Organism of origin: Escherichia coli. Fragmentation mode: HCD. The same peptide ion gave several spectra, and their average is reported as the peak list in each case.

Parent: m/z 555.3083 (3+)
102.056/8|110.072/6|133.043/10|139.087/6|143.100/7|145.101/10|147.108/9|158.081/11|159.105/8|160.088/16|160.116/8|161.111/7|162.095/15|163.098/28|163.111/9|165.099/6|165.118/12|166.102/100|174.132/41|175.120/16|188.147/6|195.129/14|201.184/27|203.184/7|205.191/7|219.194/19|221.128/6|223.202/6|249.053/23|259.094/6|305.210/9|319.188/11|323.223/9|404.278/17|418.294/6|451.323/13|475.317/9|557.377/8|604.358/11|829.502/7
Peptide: (itraq8)-VAEAC(cam)GSQAVIVR [very likely, 90%]
Modifications: an iTRAQ 8-plex tag on the N-terminus and carbamidomethylation on C5
Molecular formula: C63[13C]7H122N21[15N]O22S
Calculated monoisotopic mass: 1662.9030 Da
Matched intensity: 17%
Bonds covered: 6 of 12
Species: Escherichia coli
Residues whose order the peaks leave open: A4-C5, G6-Q8, A9-V12
Peaks accounted for: y1 at 175.120; y5 at 557.377; y8 at 829.502; b1 at 404.278; b2 at 475.317; b3 at 604.358; E immonium at 102.056; C(cam) immonium at 133.043; tag ion at 305.210